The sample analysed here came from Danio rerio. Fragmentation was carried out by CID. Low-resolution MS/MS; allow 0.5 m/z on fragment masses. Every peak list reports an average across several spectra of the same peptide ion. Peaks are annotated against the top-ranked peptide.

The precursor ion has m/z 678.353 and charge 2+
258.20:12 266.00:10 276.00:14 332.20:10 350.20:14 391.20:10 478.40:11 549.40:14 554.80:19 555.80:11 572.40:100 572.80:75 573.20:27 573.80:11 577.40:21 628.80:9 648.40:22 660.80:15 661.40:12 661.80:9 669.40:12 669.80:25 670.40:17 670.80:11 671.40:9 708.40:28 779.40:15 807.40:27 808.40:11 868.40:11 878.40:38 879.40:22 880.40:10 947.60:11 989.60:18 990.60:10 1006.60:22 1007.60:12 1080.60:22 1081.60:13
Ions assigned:
391.20,y3
577.40,y5
708.40,y6
807.40,y7
878.40,y8
1006.60,y9
572.40,y10^2
628.80,y11^2
350.20,b3
478.40,b4
549.40,b5
648.40,b6
779.40,b7
1080.60,b10
258.20,y2-18
332.20,b3-18
947.60,b9-18
669.40,p-18^2
808.40,y7 isotope
879.40,y8 isotope
1007.60,y9 isotope
1081.60,b10 isotope
Candidate: VLHQAVMSVDEK
Certainty: 99%
Mods: none | Calculated mass: 1354.6915 Da | Matched intensity: 59%